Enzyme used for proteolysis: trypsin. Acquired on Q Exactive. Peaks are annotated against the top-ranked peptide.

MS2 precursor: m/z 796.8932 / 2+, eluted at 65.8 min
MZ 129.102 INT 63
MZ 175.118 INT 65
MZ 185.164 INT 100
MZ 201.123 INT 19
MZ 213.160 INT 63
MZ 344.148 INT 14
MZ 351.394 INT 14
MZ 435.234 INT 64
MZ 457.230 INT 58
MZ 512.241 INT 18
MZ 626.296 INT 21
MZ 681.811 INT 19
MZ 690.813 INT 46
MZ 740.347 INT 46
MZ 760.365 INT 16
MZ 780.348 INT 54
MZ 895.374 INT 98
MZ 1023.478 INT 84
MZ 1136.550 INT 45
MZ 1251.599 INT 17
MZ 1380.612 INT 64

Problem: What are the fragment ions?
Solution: 175.118 y1 +R, 435.234 y3 +PY, 780.348 y6 +ESE, 895.374 y7 +D, 1023.478 y8 +K, 512.241 y8^2+, 1136.550 y9 +L, 1251.599 y10 +D, 626.296 y10^2+, 1380.612 y11 +E, 690.813 y11^2+, 740.347 y12^2+ +V, 213.160 b2 +IV, 457.230 b4 +ED, 681.811 y11-H2O^2+, 185.164 a2

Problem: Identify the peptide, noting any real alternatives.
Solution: IVEDLKDESEPYR, 99%

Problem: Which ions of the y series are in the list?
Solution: y1, y3, y6, y7, y8, y9, y10, y11 and y12.

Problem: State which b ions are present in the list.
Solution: b2 and b4.

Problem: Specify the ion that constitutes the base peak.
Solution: m/z 185.164 is labelled a2, which refers to the first 2 residues (IV), charge 1+, minus CO.